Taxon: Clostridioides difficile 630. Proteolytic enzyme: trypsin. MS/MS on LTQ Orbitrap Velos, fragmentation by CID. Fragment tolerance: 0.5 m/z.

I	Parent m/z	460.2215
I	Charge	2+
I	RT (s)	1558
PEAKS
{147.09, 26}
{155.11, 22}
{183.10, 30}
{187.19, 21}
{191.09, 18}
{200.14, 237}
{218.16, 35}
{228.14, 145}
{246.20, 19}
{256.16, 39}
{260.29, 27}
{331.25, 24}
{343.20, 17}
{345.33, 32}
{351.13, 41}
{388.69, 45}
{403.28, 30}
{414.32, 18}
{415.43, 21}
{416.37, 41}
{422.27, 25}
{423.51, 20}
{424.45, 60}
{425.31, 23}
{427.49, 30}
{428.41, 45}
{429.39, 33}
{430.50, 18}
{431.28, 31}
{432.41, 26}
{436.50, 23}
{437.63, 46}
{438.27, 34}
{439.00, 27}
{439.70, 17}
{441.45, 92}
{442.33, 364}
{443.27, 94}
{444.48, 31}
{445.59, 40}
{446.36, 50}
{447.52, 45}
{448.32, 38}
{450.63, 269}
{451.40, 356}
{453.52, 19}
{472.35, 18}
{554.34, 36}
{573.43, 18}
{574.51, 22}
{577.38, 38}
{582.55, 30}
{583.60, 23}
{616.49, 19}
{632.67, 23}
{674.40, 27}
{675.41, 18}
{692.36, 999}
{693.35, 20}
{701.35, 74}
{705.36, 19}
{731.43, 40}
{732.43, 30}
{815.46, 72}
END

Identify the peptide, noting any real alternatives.
* NIDDDSIK - 99%

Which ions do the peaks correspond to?
692.36 y6, 451.40 precursor-H2O^2+, 200.14 a2, 228.14 b2, 441.45 b4-NH3, 577.38 y5, 260.29 y2, 674.40 y6-H2O, 147.09 y1, 693.35 y6 isotope

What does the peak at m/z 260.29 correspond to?
m/z 260.29 = y2; the last 2 residues (IK), charge 1+.

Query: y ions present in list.
y1, y2, y5 and y6.